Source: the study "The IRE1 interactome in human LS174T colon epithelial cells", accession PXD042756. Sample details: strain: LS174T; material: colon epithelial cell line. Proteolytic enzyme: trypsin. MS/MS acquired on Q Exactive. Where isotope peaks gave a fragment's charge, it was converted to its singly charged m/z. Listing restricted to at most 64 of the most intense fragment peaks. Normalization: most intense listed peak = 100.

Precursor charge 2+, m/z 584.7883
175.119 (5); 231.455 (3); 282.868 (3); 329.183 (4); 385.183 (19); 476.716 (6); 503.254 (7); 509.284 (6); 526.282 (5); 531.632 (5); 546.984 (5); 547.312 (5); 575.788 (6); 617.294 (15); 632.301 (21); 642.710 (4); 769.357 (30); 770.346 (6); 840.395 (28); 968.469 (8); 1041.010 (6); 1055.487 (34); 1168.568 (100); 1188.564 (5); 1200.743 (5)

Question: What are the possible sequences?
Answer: LSQAHEEAQR
Certainty: firm
Alternative assignments: -

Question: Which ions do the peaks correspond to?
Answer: y1 175.119, b3 329.183, y6++ 385.183, y4 503.254, p-H2O++ 575.788, y5 632.301, y6 769.357, y7 840.395, y9 1055.487, p 1168.568

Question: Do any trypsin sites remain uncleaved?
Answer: No, none.

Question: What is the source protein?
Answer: Unconventional myosin-XVIIIa (MYO18A, Q92614), residues 1467 to 1476.